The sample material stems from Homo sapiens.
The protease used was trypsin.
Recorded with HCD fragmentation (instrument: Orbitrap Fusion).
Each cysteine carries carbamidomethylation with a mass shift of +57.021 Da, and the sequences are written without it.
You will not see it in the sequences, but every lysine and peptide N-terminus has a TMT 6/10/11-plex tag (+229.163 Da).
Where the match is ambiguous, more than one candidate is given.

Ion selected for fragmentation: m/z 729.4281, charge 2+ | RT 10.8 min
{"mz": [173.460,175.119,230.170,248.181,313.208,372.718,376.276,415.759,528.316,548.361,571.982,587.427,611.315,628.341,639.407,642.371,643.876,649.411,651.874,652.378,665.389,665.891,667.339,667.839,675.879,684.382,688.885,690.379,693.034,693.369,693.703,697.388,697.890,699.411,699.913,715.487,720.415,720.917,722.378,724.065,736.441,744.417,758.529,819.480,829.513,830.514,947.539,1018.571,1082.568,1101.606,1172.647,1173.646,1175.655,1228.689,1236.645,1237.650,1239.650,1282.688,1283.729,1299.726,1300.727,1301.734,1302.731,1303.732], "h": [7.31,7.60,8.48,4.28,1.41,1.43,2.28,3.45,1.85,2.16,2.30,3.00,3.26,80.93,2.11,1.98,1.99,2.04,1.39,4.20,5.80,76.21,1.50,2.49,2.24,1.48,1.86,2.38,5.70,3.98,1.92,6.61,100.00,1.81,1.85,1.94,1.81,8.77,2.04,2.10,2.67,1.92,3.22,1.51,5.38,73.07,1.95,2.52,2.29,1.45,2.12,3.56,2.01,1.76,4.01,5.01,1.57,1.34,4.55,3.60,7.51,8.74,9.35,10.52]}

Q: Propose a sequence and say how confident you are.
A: KQDPQVER (good, 85%)

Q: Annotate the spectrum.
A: y5 (628.341), b3 (830.514), precursor-NH3++ (720.917), cleaved tag (230.170), y1 (175.119), b7 (1283.729), y5-NH3 (611.315), b1 (587.427), b7++ (642.371), b2 (715.487), b5++ (528.316)

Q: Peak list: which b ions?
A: b1, b2, b3, b5 and b7.

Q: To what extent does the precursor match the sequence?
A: Calculated m/z 729.4275 implies an error of +0.9 ppm.